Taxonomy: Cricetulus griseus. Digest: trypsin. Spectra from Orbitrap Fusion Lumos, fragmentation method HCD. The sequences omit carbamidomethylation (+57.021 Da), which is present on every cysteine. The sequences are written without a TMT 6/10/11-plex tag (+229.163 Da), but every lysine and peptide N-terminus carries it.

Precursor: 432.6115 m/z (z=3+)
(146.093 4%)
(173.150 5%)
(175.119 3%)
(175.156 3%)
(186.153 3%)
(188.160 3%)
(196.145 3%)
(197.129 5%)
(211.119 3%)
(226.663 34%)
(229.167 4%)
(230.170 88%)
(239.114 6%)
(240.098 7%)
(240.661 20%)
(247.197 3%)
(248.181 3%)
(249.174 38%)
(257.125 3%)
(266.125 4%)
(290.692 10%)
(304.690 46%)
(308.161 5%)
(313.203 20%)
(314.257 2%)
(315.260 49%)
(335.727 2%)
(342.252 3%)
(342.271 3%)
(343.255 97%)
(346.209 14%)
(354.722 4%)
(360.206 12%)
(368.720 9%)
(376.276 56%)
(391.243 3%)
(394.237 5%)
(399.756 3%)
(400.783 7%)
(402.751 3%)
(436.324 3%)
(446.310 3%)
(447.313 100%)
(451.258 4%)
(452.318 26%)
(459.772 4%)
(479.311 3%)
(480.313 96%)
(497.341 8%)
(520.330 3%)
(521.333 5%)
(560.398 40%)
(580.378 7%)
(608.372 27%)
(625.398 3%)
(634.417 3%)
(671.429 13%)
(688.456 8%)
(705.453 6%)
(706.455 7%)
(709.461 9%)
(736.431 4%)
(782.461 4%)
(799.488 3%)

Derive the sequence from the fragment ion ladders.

The precursor has m/z 432.6115 and charge 3+, which gives a neutral mass of 1294.813 Da.

The y-ion series, read from the C-terminus, with a start of 19.018 (water plus a proton):
y1 376.276: +357.258 = K(+229.16)
y2 447.313: +71.037 = A
y3 560.398: +113.085 = L/I
y4 688.456: +128.058 = Q
The last y ion falls 607.36 short of MH+, which corresponds to a gap, not read here

b ions, from the N-terminus, starting at a proton (1.007):
b1 343.255: +342.248 = L/I with the terminal +229.16
b2 480.313: +137.058 = H
b3 608.372: +128.059 = Q
b4 736.431: +128.059 = Q
Step from the last b ion to MH+ less water: 541.38 = a gap, not read here

The matching sequence is IHQQLAK, which has a calculated mass of 1294.813 Da. The ladders do not distinguish L from I.

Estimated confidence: good, 95%
Annotation: {"376.276": "y1", "447.313": "y2", "560.398": "y3", "688.456": "y4", "343.255": "b1", "480.313": "b2", "240.661": "b2++", "608.372": "b3", "304.690": "b3++", "736.431": "b4", "368.720": "b4++", "671.429": "y4-NH3", "799.488": "y5-NH3", "360.206": "b4-NH3++", "315.260": "a1", "452.318": "a2", "580.378": "a3", "257.125": "int(QQ)", "266.125": "int(HQ)", "230.170": "intact tag"}